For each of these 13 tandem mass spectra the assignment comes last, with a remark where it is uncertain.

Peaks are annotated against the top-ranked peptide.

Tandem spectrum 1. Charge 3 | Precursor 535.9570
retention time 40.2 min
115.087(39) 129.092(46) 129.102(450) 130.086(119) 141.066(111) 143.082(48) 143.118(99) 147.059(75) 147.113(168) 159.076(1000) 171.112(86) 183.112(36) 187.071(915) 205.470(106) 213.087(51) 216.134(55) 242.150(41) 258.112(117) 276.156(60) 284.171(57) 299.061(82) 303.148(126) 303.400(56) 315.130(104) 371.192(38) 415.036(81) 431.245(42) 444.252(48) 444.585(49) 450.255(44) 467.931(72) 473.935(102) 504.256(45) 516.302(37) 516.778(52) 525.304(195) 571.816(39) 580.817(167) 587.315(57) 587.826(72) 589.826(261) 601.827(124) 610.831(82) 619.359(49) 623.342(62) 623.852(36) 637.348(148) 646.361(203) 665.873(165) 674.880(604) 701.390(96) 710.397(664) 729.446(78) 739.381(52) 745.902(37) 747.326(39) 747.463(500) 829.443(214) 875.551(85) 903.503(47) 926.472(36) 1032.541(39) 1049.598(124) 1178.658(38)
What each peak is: y1 +K at 147.11, y2 +H at 284.17, y6 at 747.46, y7 +K at 875.55, y8 +C[+71.0371] at 1049.60, y8^2+ at 525.30, y9 +E at 1178.66, y9^2+ at 589.83, y10^2+ +L at 646.36, y11^2+ +G at 674.88, y11^3+ at 450.26, y12^2+ +A at 710.40, y12^3+ at 473.94, b2 +DA at 187.07, b3 +A at 258.11, b4 +G at 315.13, y1-18 at 129.10, y1-17 at 130.09, y9-18^2+ at 580.82, y11-18^2+ at 665.87, y12-18^2+ at 701.39, a2 at 159.08, int. AA-28 at 115.09, int. AA at 143.08, int. GL-28 at 143.12, int. GL at 171.11, int. AGL at 242.15, int. C[+71.0371]K at 303.15, int. AGLE at 371.19
Assignment: DAAGLEC[+71.0371]KPRPLHK
Certainty: very high, 99%
Protein match: Serrate RNA effector molecule homolog (SRRT, Q9BXP5) | Protein's organism: Homo sapiens | Stretches of unproven order: D1-A2, P9-L12

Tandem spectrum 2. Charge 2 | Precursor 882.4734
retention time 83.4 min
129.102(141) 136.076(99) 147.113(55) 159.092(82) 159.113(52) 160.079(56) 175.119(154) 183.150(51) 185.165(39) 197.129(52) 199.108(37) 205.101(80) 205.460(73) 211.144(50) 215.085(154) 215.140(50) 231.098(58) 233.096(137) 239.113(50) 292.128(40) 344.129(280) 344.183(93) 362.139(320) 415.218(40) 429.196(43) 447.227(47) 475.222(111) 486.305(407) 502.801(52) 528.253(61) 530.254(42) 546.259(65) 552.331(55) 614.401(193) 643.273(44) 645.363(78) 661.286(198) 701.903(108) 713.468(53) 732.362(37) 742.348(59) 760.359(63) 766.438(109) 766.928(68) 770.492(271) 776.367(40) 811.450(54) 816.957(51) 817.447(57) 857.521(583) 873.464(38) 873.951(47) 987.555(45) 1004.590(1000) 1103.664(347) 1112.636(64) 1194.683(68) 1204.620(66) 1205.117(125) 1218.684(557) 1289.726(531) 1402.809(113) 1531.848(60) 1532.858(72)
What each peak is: y1 +R at 175.12, y4 +PLT at 486.31, y5 +K at 614.40, y6 +V at 713.47, y7 +G at 770.49, y8 +S at 857.52, y9 +F at 1004.59, y9^2+ at 502.80, y10 +V at 1103.66, y10^2+ at 552.33, y11 +D at 1218.68, y12 +A at 1289.73, y12^2+ at 645.36, y13 +L at 1402.81, y13^2+ at 701.90, y14 +E at 1531.85, y14^2+ at 766.44, y15^2+ +T at 816.96, b2 +MT at 233.10, b3 +E at 362.14, b4 +L at 475.22, b5 +A at 546.26, b6 +D at 661.29, b7 +V at 760.36, y9-17 at 987.56, b2-18 at 215.09, b3-18 at 344.13, b5-18 at 528.25, b6-18 at 643.27, b7-18 at 742.35, a2 at 205.10, a4 at 447.23, a7 at 732.36, precursor-18^2+ at 873.46, precursor-17^2+ at 873.95, int. PL-28 at 183.15, int. LT-18 at 197.13, int. PL at 211.14, int. LT at 215.14, int. TE at 231.10, int. FSG at 292.13, int. TEL at 344.18, int. TELA at 415.22, int. ELAD at 429.20, y14 M+1 at 1532.86
Assignment: MTELADVFSGVKPLTR
Certainty: very high, 99%
Protein match: WASH complex subunit 5 (WASHC5, Q12768) | Protein's organism: Homo sapiens | Stretches of unproven order: P13-T15

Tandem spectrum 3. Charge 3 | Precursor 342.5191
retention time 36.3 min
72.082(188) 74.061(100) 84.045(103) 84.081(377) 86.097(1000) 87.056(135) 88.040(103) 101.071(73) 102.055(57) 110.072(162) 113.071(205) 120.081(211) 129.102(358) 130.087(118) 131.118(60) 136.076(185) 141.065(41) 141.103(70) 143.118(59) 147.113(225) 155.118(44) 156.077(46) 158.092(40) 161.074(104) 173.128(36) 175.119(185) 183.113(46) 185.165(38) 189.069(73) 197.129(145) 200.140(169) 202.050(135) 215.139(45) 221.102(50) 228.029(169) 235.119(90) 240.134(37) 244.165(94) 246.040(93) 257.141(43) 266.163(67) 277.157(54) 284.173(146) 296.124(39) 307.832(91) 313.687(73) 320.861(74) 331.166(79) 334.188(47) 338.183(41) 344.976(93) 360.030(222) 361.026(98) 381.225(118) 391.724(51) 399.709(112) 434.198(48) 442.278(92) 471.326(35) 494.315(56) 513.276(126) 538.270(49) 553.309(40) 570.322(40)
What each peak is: y1 +K at 147.11, y1^2+ at 74.06, y6^2+ at 399.71, b5 at 553.31, y1-18 at 129.10, y1-17 at 130.09, a2 at 200.14, imm(K-17) at 84.08, imm(L/I) at 86.10, imm(N) at 87.06, imm(D) at 88.04, imm(Y) at 136.08
Assignment: LNLPDYYK
Certainty: very low, 25%

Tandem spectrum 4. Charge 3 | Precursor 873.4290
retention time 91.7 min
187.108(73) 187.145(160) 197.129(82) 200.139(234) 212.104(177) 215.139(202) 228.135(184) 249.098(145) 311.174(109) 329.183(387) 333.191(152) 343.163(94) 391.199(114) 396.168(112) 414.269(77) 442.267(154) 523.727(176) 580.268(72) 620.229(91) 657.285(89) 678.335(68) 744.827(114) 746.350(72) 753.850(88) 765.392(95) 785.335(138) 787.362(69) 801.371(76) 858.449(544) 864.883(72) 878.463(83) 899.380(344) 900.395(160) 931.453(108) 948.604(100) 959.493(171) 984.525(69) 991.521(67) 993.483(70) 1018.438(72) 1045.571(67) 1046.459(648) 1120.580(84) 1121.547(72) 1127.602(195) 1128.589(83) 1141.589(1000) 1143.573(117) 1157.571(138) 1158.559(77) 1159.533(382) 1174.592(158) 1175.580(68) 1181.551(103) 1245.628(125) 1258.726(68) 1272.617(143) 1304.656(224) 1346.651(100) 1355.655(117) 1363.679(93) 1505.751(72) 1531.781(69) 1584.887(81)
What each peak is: y2 +WK at 333.19, y7 at 858.45, y8 +T at 959.49, y10 +QS at 1174.59, y11 +A at 1245.63, y12 +T at 1346.65, b2 +[-17.0265]-QH at 249.10, b3 +F at 396.17, b5 +FN at 657.29, b6 +Q at 785.34, b7 +N at 899.38, b8 +F at 1046.46, b8^2+ at 523.73, b9 +L at 1159.53, b9^2+ at 580.27, b10 +L at 1272.62, y10-17 at 1157.57, b11-18 at 1355.66, b11-18^2+ at 678.34, int. LT-28 at 187.15, int. LT-18 at 197.13, int. PN at 212.10, int. LT at 215.14
Assignment: [-17.0265]-QHFFNQNFLLTAQSTPNNTVWK
Certainty: very high, 99%
Protein match: NTF2-related export protein 2 (NXT2, Q9NPJ8) | Protein's organism: Homo sapiens | Stretches of unproven order: Q1-H2, F4-N5, Q13-S14, P16-V20, W21-K22

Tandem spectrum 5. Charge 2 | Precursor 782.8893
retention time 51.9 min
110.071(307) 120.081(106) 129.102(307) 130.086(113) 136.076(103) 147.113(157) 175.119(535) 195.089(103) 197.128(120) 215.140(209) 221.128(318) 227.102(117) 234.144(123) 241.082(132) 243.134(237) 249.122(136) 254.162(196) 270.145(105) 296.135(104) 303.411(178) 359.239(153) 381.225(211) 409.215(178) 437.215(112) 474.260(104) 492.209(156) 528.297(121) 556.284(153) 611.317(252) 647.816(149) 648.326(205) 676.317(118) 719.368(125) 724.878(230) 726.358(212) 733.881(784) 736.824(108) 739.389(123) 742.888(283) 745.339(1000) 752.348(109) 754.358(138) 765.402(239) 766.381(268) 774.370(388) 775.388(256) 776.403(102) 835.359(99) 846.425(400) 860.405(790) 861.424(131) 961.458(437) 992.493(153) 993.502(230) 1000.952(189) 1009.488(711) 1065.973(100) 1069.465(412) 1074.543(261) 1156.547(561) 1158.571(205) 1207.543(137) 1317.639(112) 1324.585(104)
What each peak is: y1 +R at 175.12, y6 at 775.39, y7 +A at 846.43, y8 +Y at 1009.49, y9 +F at 1156.55, y12^2+ +TGH at 726.36, b2 +IT at 215.14, b4 +GH at 409.22, b5 +F at 556.28, b2-18 at 197.13, a4 at 381.23, a5 at 528.30, precursor-17^2+ at 774.37, int. TGH at 296.14, imm(H) at 110.07, imm(F) at 120.08, imm(Y) at 136.08
Assignment: ITGHFYAC[+71.0371]QVAQR
Certainty: very high, 99%
Protein match: Insulin-like growth factor 2 mRNA-binding protein 3 (IGF2BP3, O00425) | Protein's organism: Homo sapiens | Stretches of unproven order: G3-H4, C8-Q12

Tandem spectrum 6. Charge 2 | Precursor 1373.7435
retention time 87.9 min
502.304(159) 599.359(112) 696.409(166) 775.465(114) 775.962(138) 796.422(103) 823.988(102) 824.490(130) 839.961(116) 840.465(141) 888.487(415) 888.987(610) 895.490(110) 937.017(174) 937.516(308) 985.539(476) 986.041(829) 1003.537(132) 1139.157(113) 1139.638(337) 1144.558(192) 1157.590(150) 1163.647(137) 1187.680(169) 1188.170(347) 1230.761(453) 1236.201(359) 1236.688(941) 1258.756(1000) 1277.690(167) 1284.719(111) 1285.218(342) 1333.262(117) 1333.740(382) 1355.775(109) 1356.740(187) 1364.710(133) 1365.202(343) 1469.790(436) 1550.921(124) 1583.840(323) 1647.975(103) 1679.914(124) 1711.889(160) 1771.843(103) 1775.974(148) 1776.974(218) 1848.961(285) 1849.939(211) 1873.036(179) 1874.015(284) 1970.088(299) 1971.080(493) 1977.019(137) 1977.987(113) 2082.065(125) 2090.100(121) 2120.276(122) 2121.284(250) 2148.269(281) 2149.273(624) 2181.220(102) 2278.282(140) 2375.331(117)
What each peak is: y9 at 1003.54, y13 at 1469.79, y14 +N at 1583.84, y15 +Q at 1711.89, y16 +H at 1848.96, y17 +Q at 1977.02, y18 +L at 2090.10, b10 at 1163.65, b11 +N at 1277.69, b12-18 at 1356.74, b20-17^2+ at 1157.59
Assignment: TVTELILQHQNPQQLSSNLWAAVR
Certainty: high, 90%
Protein match: Roquin-1 (RC3H1, Q5TC82) | Protein's organism: Homo sapiens | Stretches of unproven order: T1-I6, P12-L15, S16-R24

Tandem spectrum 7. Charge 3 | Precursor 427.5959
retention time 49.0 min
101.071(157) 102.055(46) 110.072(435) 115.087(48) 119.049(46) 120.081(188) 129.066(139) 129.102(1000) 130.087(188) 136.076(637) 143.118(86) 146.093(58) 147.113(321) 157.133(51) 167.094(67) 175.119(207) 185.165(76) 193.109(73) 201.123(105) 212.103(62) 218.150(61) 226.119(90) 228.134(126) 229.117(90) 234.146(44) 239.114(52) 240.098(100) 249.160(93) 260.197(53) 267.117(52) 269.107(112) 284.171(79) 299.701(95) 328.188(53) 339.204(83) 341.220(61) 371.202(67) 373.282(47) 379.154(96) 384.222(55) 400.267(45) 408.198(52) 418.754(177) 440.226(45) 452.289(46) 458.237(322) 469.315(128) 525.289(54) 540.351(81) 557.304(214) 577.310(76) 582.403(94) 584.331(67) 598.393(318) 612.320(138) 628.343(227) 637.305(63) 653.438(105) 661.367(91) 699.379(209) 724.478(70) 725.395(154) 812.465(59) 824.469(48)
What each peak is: y1 +K at 147.11, y2 +H at 284.17, y3 +S at 371.20, y4 +S at 458.24, y5 +V at 557.30, y6 +A at 628.34, y7 +A at 699.38, y8 +L at 812.47, b5 at 469.32, b6 +L at 582.40, b7 +A at 653.44, b8 +A at 724.48, y1-18 at 129.10, y1-17 at 130.09, y4-18 at 440.23, b5-17 at 452.29, int. GAV at 228.13, int. GAVL at 341.22, imm(H) at 110.07
Assignment: LKGAVLAAVSSHK
Certainty: very high, 99%
Protein match: Peripheral plasma membrane protein CASK (CASK, O14936) | Protein's organism: Homo sapiens | Stretches of unproven order: L1-V5

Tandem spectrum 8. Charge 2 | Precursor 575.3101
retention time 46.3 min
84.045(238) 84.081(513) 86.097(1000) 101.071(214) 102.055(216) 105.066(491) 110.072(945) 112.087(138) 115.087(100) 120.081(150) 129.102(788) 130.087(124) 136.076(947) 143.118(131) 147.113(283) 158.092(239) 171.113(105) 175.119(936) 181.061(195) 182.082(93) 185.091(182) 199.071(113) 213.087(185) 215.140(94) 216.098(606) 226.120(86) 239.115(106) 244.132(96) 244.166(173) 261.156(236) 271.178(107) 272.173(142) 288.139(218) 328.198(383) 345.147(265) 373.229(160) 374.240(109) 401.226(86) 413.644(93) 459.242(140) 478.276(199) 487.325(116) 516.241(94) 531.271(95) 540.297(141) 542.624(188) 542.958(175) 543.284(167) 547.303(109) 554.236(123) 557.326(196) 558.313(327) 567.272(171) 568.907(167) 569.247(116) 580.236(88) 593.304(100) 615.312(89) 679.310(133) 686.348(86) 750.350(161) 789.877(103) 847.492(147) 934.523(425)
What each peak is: y1 +K at 147.11, y2 +N at 261.16, y3 +I at 374.24, y4 +L at 487.33, y8 at 847.49, y9 +S at 934.52, b2 +SQ at 216.10, y1-18 at 129.10, y1-17 at 130.09, y2-17 at 244.13, b2-17 at 199.07, imm(Q-17) at 84.05, imm(K-17) at 84.08, imm(L/I) at 86.10, imm(Q) at 101.07
Assignment: SQSSSSVLINK
Certainty: very high, 99%
Protein match: Pleckstrin homology domain-containing family G member 1 (PLEKHG1, Q9ULL1) | Protein's organism: Homo sapiens | Stretches of unproven order: S1-Q2, S4-V7

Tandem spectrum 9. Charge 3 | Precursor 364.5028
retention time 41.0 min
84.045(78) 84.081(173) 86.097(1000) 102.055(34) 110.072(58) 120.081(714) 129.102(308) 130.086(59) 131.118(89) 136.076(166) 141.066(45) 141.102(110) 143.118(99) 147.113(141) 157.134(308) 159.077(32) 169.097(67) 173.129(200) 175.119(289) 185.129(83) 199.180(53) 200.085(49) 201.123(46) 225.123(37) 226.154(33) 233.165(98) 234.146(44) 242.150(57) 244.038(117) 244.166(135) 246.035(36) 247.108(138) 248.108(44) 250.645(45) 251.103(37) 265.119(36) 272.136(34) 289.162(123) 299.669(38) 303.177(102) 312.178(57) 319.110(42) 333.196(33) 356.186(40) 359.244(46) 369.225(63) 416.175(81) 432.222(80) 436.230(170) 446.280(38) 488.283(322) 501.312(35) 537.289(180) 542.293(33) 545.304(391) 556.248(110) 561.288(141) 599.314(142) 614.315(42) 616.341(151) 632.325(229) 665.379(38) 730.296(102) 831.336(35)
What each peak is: y1 +R at 175.12, y2 +H at 312.18, y4 +DE at 556.25, y5 +C[+71.0371] at 730.30, y6 +T at 831.34, y6^2+ at 416.18, a2 at 233.17, imm(E-18) at 84.05, imm(L/I) at 86.10, imm(E) at 102.06, imm(H) at 110.07, imm(F) at 120.08
Assignment: FLTC[+71.0371]DEHR
Certainty: very high, 98%
Protein match: Inositol 1,4,5-trisphosphate-gated calcium channel ITPR1 (ITPR1, Q14643) | Protein's organism: Homo sapiens | Stretches of unproven order: F1-L2, D5-E6

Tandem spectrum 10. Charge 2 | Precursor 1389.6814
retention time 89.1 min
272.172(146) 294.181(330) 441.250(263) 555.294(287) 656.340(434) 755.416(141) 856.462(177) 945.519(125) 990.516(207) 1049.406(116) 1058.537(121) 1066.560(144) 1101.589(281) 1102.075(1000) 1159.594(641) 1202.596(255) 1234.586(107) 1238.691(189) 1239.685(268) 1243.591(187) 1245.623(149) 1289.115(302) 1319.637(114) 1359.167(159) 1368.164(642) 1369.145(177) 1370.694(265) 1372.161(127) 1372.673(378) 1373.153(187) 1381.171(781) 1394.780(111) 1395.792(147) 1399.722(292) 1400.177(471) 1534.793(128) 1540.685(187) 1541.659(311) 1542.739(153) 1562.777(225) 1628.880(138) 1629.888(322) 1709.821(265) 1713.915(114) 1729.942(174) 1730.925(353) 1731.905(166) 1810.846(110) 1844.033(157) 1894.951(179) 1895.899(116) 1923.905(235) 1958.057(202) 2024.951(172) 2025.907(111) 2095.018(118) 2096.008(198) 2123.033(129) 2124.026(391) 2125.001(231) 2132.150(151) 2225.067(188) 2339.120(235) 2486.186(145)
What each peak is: y2 +FK at 294.18, y3 +F at 441.25, y4 +N at 555.29, y5 +T at 656.34, y6 +V at 755.42, y7 +T at 856.46, y11 at 1238.69, y12 +R at 1394.78, y14 +SF at 1628.88, y15 +T at 1729.94, y19^2+ at 1101.59, b10 at 1049.41, b14 at 1540.69, b20 at 2123.03, b23-17^2+ at 1234.59, a20 at 2095.02, precursor-17^2+ at 1381.17, y11 M+1 at 1239.69, y12 M+1 at 1395.79, a20 M+1 at 2096.01
Assignment: TTSGDDAC[+71.0371]NLTSFRPATLTVTNFFK
Certainty: high, 90%
Protein match: Dedicator of cytokinesis protein 7 (DOCK7, Q96N67) | Protein's organism: Homo sapiens | Stretches of unproven order: T1-D6, A7-L10, S12-F13, P15-L18, F24-K25

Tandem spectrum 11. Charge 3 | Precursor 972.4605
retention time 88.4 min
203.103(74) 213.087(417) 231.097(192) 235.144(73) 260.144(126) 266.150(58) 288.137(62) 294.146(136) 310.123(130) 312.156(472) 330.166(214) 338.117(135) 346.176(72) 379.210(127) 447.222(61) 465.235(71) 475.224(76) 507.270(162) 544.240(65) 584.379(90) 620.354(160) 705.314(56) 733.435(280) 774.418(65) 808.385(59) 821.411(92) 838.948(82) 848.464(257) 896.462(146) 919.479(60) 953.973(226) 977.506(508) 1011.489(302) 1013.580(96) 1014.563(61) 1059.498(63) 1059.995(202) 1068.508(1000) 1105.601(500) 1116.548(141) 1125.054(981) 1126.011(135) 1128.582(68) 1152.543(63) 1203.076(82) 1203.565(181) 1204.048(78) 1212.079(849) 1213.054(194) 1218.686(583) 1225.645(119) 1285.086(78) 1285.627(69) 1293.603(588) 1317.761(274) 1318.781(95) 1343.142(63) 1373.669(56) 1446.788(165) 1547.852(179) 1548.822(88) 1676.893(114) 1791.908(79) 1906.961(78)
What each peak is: y3 +GFR at 379.21, y4 +Q at 507.27, y5 +I at 620.35, y6 +I at 733.44, y7 +D at 848.46, y8 +E at 977.51, y9 +K at 1105.60, y10 +L at 1218.69, y11 +V at 1317.76, y12 +E at 1446.79, y13 +T at 1547.85, y13^2+ at 774.42, y14 +E at 1676.89, y14^2+ at 838.95, y15 +D at 1791.91, y15^2+ at 896.46, y16 +D at 1906.96, y16^2+ at 953.97, y17^2+ +D at 1011.49, y18^2+ +N at 1068.51, y19^2+ +L at 1125.05, y20^2+ +C[+71.0371] at 1212.08, y21^2+ +Y at 1293.60, y22^2+ +V at 1343.14, b2 +ET at 231.10, b3 +V at 330.17, y18-18^2+ at 1059.50, y18-17^2+ at 1060.00, y19-17^2+ at 1116.55, y20-18^2+ at 1203.08, y20-17^2+ at 1203.57, y21-17^2+ at 1285.09, b2-18 at 213.09, b3-18 at 312.16, b4-18 at 475.22, a2 at 203.10, int. C[+71.0371]L-28 at 260.14, int. C[+71.0371]L at 288.14, int. YC[+71.0371]-28 at 310.12, int. YC[+71.0371] at 338.12
Assignment: ETVYC[+71.0371]LNDDDETEVLKEDIIQGFR
Certainty: very high, 99%
Protein match: X-ray repair cross-complementing protein 5 (XRCC5, P13010) | Protein's organism: Homo sapiens | Stretches of unproven order: E1-T2, G22-R24

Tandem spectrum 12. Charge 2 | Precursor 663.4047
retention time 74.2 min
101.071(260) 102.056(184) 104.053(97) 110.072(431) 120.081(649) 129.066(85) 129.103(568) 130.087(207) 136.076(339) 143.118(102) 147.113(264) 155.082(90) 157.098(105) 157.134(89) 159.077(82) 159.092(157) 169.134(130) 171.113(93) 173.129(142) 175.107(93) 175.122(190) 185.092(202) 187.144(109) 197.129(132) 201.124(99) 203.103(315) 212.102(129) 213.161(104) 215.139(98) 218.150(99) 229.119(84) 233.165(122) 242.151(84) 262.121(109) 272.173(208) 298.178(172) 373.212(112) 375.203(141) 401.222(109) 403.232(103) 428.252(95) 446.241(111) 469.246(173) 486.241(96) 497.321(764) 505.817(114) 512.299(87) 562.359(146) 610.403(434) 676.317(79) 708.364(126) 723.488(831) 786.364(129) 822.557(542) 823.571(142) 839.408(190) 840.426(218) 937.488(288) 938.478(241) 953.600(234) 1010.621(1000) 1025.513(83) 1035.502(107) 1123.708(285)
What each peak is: y1 +R at 175.12, y2 +P at 272.17, y4 +PK at 497.32, y5 +L at 610.40, y6 +L at 723.49, y7 +V at 822.56, y8 +M at 953.60, y9 +G at 1010.62, y9^2+ at 505.82, y10 +I at 1123.71, y10^2+ at 562.36, b2 +TT at 203.10, b4 +IG at 373.21, b2-18 at 185.09, b3-18 at 298.18, b5-18 at 486.24, a2 at 175.11, int. IG-28 at 143.12, int. IG at 171.11, int. TI-28 at 187.14, int. TI-18 at 197.13, int. VL at 213.16, int. TI at 215.14, int. IGMV at 401.22, imm(M) at 104.05
Assignment: TTIGMVLLPKPR
Certainty: very high, 99%
Protein match: Little elongation complex subunit 2 (ICE2, Q659A1) | Protein's organism: Homo sapiens | Stretches of unproven order: P9-K10

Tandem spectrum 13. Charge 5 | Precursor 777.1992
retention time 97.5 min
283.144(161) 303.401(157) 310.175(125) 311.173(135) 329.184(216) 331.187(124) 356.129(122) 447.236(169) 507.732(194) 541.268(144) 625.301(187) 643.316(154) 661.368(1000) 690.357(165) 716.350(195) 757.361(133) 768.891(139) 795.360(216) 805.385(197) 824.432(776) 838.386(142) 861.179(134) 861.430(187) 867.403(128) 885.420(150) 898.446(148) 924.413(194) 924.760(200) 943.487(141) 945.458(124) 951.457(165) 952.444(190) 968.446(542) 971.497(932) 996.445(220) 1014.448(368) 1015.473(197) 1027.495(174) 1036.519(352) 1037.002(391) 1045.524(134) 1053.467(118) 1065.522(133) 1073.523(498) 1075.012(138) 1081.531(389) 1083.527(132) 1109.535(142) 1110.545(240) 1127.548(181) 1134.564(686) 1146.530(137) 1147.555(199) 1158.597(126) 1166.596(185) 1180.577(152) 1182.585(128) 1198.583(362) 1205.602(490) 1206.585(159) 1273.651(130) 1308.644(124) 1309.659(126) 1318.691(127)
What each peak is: y2 +YK at 310.18, y3 +H at 447.24, y5 +KD at 690.36, y6 +D at 805.39, y7 +Y at 968.45, y8 +L at 1081.53, y8^2+ at 541.27, y10 +NI at 1308.64, y15^2+ at 951.46, y17^2+ +PF at 1073.52, y19^2+ +IH at 1198.58, y28^3+ at 1147.56, b3 +LSQ at 329.18, y14-17^2+ at 861.43, b3-18 at 311.17, y10 M+1 at 1309.66
Assignment: LSQILTDFPKLDDIHPFYADLMNILYDKDHYK
Certainty: high, 90%
Protein match: GTP-binding protein 4 (GTPBP4, Q9BZE4) | Protein's organism: Homo sapiens | Stretches of unproven order: L1-Q3, L5-D13, I14-H15, P16-F17, Y18-M22, N23-I24, K28-D29, Y31-K32

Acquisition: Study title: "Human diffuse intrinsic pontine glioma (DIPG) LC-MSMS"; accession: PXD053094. Species: Homo sapiens. Experimental condition: material: anti-Flag immunoprecipitate from whole-cell lysate; extract: Flag affinity pull-down, SDS-PAGE gel bands. Protein digestion was performed with trypsin. Precursors were fragmented using HCD; instrument: Q Exactive HF.